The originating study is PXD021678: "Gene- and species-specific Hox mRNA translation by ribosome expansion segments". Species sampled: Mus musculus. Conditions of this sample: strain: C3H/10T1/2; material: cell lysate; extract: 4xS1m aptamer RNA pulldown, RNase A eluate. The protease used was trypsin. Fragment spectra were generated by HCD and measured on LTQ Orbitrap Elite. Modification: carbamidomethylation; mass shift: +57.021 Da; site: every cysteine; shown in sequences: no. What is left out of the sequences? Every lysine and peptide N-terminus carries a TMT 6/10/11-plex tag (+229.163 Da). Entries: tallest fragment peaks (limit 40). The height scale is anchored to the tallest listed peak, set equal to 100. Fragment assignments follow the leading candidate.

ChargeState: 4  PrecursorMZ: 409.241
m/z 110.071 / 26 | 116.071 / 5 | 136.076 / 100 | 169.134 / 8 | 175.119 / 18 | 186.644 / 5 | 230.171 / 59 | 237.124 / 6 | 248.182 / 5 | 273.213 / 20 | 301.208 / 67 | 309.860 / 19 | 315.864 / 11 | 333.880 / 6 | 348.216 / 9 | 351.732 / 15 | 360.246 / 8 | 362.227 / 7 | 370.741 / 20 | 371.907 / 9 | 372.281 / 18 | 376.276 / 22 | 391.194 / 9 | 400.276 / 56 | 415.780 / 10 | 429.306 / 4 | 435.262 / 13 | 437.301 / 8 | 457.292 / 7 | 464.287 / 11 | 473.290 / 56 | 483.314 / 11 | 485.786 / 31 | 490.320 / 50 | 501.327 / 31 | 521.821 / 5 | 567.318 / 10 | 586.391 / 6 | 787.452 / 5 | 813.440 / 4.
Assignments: immonium H at 110.071 | immonium Y at 136.076 | y1 at 175.119 | cleaved tag at 230.171 | a1 at 273.213 | b1 at 301.208 | y4-NH3^2+ at 362.227 | y4^2+ at 370.741 | a2 at 372.281 | b2 at 400.276 | int AK at 429.306 | y5^2+ at 435.262 | b3-H2O at 483.314 | y6^2+ at 485.786 | b3 at 501.327 | y7^2+ at 567.318 | y3-NH3 at 586.391
Putative IDs:
#1 AVTYTEHAKR, 99%
Monoisotopic mass: 1632.9353 Da | Share of listed intensity explained: 63% | Measured neutral mass: 1632.935 Da | Termini: one end was not made by the enzyme